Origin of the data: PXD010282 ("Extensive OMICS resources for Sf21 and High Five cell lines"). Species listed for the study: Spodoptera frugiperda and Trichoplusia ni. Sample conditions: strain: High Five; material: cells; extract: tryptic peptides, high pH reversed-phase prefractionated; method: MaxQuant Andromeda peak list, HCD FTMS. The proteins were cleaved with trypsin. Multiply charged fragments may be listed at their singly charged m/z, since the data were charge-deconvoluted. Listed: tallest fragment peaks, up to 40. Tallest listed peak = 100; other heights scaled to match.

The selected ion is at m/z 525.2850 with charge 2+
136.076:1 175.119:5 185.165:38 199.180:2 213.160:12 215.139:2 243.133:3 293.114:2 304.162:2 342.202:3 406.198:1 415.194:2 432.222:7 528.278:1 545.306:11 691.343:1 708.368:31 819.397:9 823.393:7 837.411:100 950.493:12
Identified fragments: y1 +R (175.12); y2 +E (304.16); y3 +Q (432.22); y4 +L (545.31); y5 +Y (708.37); y6 +E (837.41); y7 +I (950.49); b2 +VI (213.16); b3 +E (342.20); y3-NH3 (415.19); y4-NH3 (528.28); y5-NH3 (691.34); y6-H2O (819.40); a2 (185.17); internal-IE-CO (215.14); internal-IE (243.13); internal-EY (293.11); internal-IEY (406.20); immonium Y (136.08)
ID: VIEYLQER
Match confidence: 99%
Elemental formula: C47H76N12O15
Monoisotopic mass: 1048.5553 Da
Mass error: +0.1 ppm
Order not shown by the fragments: none